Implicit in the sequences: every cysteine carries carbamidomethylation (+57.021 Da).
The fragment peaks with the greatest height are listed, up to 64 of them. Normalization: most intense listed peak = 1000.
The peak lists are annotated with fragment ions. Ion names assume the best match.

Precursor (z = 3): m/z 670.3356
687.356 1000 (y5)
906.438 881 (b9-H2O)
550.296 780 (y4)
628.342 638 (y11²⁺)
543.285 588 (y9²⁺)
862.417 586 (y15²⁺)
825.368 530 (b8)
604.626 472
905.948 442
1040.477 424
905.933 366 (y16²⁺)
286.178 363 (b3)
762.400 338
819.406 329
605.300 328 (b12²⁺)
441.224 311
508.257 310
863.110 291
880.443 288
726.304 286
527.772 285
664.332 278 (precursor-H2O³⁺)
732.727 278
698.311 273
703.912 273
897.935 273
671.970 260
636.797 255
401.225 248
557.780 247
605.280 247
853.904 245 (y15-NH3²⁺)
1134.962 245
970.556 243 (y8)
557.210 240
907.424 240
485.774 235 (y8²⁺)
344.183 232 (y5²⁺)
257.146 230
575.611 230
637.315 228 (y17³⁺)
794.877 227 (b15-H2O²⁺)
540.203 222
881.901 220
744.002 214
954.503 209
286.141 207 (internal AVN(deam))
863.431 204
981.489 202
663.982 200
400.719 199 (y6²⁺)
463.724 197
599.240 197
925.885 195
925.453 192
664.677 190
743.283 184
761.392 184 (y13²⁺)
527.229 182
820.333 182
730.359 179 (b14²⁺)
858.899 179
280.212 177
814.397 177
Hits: {"VVSSDHEAVN(deam)GILHFIDR": 0.99}
Formula: C88H137N25O29
Precursor error: -8.2 ppm
Protein match: Stabilin-1 (STAB1, Q9NY15)
Taxon: Homo sapiens
Order not fixed by the main ion series: S4-D5, H6-E7, G11-I12, F15-R18

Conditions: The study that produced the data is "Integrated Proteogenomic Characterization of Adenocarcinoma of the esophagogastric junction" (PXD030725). Taxon: Homo sapiens. Recorded for this sample: material: esophagogastric junction tissue. Proteins were digested with trypsin. For these measurements the instrument was autoflex.